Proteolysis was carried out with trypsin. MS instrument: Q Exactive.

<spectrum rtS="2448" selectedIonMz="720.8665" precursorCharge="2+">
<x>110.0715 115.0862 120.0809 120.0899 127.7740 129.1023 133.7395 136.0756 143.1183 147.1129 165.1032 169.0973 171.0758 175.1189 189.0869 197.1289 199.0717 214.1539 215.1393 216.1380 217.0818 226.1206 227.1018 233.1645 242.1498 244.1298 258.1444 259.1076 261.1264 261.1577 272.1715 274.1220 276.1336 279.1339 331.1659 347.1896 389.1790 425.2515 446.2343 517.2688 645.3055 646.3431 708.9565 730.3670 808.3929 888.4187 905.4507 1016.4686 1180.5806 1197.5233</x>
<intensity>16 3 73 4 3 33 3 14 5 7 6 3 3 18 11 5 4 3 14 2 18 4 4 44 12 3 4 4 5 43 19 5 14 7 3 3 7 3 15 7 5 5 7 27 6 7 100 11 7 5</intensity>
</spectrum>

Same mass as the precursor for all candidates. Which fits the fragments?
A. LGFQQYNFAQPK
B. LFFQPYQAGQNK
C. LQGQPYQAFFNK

The answer is B. Matching the b and y ions to the spectrum gives 2 for A, 7 for B and 4 for C.

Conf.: secure
Ion assignments: imm(F) at 120.0809, y1-H2O+ at 129.1023, imm(Y) at 136.0756, y1+ at 147.1129, a2+ at 233.1645, y2-NH3+ at 244.1298, b2+ at 261.1577, int(FQ) at 276.1336, int(QPY) at 389.1790, y4+ at 446.2343, y5+ at 517.2688, y7+ at 808.3929, y8-NH3+ at 888.4187, y8+ at 905.4507, y9-NH3+ at 1016.4686, b10+ at 1180.5806